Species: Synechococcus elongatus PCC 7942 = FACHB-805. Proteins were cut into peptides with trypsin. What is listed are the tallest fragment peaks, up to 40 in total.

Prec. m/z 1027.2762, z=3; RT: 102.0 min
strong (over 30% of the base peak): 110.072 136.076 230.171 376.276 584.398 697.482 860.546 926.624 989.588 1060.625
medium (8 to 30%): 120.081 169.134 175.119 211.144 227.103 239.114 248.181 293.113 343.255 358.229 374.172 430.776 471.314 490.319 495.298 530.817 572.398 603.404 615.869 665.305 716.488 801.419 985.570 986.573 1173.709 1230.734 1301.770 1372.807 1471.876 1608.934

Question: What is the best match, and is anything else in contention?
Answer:
1) (tmt)-QILLYEALGAAVPEFAHTPLILNK(tmt) | 0.99

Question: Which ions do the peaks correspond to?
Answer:
m/z 376.28: y1
m/z 490.32: y2
m/z 603.40: y3
m/z 716.49: y4
m/z 926.62: y6
m/z 1608.93: y12
m/z 358.23: b1
m/z 471.31: b2
m/z 584.40: b3
m/z 697.48: b4
m/z 860.55: b5
m/z 989.59: b6
m/z 1060.63: b7
m/z 1173.71: b8
m/z 1230.73: b9
m/z 1301.77: b10
m/z 1372.81: b11
m/z 1471.88: b12
m/z 211.14: int(PL)
m/z 227.10: int(PE)
m/z 239.11: int(HT)
m/z 293.11: int(YE)
m/z 374.17: int(PEF)
m/z 110.07: imm(H)
m/z 120.08: imm(F)
m/z 136.08: imm(Y)
m/z 230.17: intact tag

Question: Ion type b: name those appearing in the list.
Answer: b1, b2, b3, b4, b5, b6, b7, b8, b9, b10, b11 and b12.

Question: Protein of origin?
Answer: Glutamate--tRNA ligase (gltX, Q8L1E5), residues 221 to 244.